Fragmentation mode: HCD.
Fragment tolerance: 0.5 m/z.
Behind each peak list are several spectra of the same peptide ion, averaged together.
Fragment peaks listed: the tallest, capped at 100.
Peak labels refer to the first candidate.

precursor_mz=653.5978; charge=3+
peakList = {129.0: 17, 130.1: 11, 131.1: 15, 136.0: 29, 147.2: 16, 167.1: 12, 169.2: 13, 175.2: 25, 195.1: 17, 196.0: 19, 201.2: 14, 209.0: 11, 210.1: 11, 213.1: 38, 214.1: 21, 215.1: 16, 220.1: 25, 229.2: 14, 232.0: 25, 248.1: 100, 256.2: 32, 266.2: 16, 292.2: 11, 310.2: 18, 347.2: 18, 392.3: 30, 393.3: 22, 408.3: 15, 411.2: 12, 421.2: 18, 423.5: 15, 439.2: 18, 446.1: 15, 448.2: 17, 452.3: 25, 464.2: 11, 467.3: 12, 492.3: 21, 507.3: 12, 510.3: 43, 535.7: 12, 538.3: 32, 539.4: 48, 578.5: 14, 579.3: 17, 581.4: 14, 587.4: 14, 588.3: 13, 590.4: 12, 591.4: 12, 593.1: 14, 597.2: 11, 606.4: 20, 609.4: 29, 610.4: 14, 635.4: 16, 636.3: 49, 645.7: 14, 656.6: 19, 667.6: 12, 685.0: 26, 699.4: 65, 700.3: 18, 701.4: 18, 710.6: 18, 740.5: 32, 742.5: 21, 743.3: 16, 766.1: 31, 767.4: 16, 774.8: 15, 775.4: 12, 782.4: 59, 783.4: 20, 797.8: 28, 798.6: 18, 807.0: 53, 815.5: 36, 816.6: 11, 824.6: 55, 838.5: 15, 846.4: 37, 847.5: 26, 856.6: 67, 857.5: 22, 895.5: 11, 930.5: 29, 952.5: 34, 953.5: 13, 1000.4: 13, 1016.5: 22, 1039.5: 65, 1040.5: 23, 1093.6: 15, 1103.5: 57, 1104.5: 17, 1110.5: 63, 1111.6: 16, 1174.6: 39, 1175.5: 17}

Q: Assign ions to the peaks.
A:
175.2 y_1 +R
452.3 y_3 +YN
539.4 y_4 +S
699.4 y_5 +C(cam)
846.4 y_6 +M(ox)
1016.5 y_8 +GI
1103.5 y_9 +S
1174.6 y_10 +A
656.6 y_11²⁺ +H
685.0 y_12²⁺ +G
742.5 y_13²⁺ +D
807.0 y_14²⁺ +E
538.3 y_14³⁺
856.6 y_15²⁺ +V
248.1 b_2 +SC(cam)
347.2 b_3 +V
591.4 b_5 +ED
1000.4 b_10
767.4 b_7-H2O
220.1 a_2
136.0 imm Y
700.3 y_5 iso1
847.5 y_6 iso1
1104.5 y_9 iso1
1175.5 y_10 iso1

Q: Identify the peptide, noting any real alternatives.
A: SC(cam)VEDGHASGIM(ox)C(cam)SYNR [99%]

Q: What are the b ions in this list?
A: b2, b3, b5 and b10.

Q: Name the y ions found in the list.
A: y1, y3, y4, y5, y6, y8, y9, y10, y11, y12, y13, y14 and y15.